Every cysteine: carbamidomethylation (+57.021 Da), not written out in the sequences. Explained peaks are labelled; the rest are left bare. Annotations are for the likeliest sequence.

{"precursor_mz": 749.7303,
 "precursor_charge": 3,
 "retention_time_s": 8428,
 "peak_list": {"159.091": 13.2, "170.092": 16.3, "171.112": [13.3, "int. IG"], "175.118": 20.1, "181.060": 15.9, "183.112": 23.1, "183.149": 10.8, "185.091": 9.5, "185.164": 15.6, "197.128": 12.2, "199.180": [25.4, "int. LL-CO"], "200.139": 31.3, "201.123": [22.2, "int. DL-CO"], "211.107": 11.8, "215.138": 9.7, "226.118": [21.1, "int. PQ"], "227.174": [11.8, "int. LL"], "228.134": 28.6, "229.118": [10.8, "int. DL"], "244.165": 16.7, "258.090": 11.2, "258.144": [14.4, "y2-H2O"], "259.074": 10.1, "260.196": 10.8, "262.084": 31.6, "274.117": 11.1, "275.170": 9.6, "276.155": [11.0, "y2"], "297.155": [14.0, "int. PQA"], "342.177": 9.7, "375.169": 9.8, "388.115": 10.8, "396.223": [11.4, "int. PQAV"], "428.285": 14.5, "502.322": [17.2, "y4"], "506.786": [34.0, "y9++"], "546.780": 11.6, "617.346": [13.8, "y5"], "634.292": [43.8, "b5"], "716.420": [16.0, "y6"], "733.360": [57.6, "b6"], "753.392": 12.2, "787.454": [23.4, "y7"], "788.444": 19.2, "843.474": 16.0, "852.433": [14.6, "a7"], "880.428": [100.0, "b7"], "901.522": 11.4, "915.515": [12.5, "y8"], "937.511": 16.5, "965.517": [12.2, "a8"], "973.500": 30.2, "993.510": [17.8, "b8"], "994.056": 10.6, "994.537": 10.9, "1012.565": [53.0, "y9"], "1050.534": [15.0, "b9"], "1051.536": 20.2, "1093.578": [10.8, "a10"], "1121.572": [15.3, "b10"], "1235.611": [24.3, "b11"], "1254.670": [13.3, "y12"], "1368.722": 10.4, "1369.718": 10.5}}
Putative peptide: RNFTDVFIGANPQAVDLLEK, probability 0.99
Calculated monoisotopic mass: 2246.1695 Da
Cleavages seen: 13 of 19
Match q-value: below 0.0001
Species: Sparus aurata
Residues whose order the peaks leave open: R1-D5, E19-K20

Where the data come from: Species sampled: Sparus aurata. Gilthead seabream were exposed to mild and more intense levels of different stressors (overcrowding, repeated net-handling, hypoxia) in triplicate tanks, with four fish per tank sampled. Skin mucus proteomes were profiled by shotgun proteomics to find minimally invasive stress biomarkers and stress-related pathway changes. Peptides were generated by digestion with trypsin. Measurements were performed with Q Exactive as the instrument.